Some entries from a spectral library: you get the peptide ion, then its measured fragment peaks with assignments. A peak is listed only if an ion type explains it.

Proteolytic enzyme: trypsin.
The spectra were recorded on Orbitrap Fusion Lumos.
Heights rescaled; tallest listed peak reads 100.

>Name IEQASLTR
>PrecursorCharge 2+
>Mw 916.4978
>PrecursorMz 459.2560
peak_mz | rel. int. | annotation
101.071 | 9.72 | immonium Q
102.055 | 4.14 | immonium E
158.092 | 1.60 | y1-NH3
172.108 | 1.64 | QA-CO internal
175.119 | 11.54 | y1
200.103 | 3.23 | QA internal
215.139 | 47.00 | a2
238.645 | 1.32 | y4++
240.097 | 8.99 | EQ-H2O internal
243.133 | 21.01 | b2
258.108 | 3.00 | EQ internal
259.140 | 6.51 | y2-NH3
276.166 | 15.20 | y2
371.192 | 4.53 | b3
372.227 | 2.22 | y3-NH3
389.249 | 10.35 | y3
476.282 | 31.08 | y4
529.310 | 2.11 | y5-H2O
547.319 | 55.96 | y5
657.366 | 30.88 | y6-H2O
658.352 | 20.51 | y6-NH3
675.377 | 100.00 | y6
786.409 | 7.71 | y7-H2O
787.397 | 6.92 | y7-NH3
804.419 | 54.98 | y7
$$$$
Confidence in the match: confident